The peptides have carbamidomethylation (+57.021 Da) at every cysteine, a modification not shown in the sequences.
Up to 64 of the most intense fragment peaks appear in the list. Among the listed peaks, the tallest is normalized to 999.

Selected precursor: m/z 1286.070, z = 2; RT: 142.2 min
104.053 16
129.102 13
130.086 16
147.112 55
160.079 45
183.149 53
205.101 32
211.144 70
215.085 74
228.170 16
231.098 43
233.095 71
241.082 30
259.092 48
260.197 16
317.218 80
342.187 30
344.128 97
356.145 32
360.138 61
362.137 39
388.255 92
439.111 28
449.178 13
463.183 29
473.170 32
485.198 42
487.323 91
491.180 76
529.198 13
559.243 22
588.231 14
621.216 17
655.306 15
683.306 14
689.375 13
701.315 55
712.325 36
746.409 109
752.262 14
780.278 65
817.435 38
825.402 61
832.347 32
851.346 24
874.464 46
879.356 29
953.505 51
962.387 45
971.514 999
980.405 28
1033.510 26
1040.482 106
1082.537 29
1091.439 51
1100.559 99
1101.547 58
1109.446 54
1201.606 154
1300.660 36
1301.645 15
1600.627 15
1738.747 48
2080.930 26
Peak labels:
y1 147.112
y2 260.197
y3 317.218
y4 388.255
y5 487.323
y7 689.375
y8 746.409
y9 817.435
y10 874.464
y11 971.514
y12 1100.559
y13 1201.606
y14 1300.660
b2 231.098
b3 360.138
b13 1600.627
y1-H2O 129.102
y1-NH3 130.086
y11-H2O 953.505
y12-H2O 1082.537
internal PL-CO 183.149
internal PL 211.144
internal EE-H2O 241.082
internal EE 259.092
internal EEP 356.145
internal PGAGSD 485.198
imm M 104.053
Likeliest peptide: TEEPLM[Oxidation]CAYCVTEPGAGSDVAGIK, 0.99
Chemical formula: C107H171N27O40S3 | Intensity explained: 62% | Bonds covered: 15 of 23 | Protein match: Medium-chain specific acyl-CoA dehydrogenase, mitochondrial (ACADM, P11310) | Position in protein: 150-173 | Neutral mass: 2570.125 Da

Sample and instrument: Biological source: Homo sapiens. Dissociation method: HCD.